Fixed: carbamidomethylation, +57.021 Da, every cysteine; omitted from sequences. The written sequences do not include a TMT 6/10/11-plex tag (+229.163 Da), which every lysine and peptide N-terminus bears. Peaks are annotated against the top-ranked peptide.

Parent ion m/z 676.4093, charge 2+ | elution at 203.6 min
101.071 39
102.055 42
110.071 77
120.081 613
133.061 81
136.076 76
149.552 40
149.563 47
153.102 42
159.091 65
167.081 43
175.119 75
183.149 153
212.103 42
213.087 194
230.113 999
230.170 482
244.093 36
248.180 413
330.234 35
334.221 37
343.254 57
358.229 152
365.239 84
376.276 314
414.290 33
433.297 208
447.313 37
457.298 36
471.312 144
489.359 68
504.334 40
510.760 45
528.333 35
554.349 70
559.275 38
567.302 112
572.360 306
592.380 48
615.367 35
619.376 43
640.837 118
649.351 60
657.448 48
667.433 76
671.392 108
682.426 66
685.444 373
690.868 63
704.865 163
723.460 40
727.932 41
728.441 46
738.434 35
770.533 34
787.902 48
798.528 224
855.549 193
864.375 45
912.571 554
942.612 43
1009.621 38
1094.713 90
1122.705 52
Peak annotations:
| m/z | ion |
|---|---|
| 133.061 | y1+ |
| 230.113 | y2+ |
| 358.229 | b1+ |
| 471.312 | b2+ |
| 572.360 | b3+ |
| 685.444 | b4+ |
| 798.528 | b5+ |
| 855.549 | b6+ |
| 912.571 | b7+ |
| 1009.621 | b8+ |
| 1122.705 | b9+ |
| 212.103 | y2-H2O+ |
| 213.087 | y2-NH3+ |
| 554.349 | b3-H2O+ |
| 667.433 | b4-H2O+ |
| 330.234 | a1+ |
| 657.448 | a4+ |
| 770.533 | a5+ |
| 1094.713 | a9+ |
| 101.071 | imm(Q) |
| 230.170 | intact tag |
Putative peptide: QLTLLGGPIPN (99%)
Modified residues: only the fixed ones
Theoretical neutral mass: 1350.8074 Da
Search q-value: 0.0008
Termini: one end was not made by the enzyme
Stretches of unproven order: none

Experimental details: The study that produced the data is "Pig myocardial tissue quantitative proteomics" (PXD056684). Sample: Sus scrofa domesticus. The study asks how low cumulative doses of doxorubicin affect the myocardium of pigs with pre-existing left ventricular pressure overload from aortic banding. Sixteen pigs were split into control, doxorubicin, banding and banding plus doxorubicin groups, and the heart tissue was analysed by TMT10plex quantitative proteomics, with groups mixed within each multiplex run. The sample: strain: Large White; material: myocardial tissue. The protease used was trypsin. Note that the data were acquired on Orbitrap Fusion with HCD fragmentation.